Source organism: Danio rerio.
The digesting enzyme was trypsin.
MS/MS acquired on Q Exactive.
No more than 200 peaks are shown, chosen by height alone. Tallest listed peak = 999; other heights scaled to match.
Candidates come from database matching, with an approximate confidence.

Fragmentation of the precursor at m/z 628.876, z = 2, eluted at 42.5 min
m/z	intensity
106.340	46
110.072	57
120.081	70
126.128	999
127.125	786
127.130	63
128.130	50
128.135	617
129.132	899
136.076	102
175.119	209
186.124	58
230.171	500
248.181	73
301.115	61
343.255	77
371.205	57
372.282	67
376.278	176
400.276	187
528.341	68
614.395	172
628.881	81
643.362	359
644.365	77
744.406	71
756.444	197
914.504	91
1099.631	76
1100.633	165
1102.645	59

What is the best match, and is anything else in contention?
(tmt)-LGQDLINVR, 99%

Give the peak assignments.
126.128 → tag reporter
127.125 → tag reporter
127.130 → tag reporter
128.130 → tag reporter
128.135 → tag reporter
129.132 → tag reporter
175.119 → y1
230.171 → intact tag
301.115 → GQD internal
343.255 → b1
371.205 → y3-NH3
372.282 → a2
400.276 → b2
528.341 → b3
614.395 → y5
628.881 → p++
643.362 → b4
644.365 → b4 isotope
756.444 → b5
914.504 → y8

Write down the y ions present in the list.
y1, y5 and y8.

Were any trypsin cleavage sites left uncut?
Missed sites: 0.

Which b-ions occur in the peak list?
b1, b2, b3, b4 and b5.

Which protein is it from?
Apolipoprotein A-IV b, tandem duplicate 2 isoform X1 (apoa4b.2, A0AC58HH79), residues 166 to 174 (not unique: other genes encoding it, 2).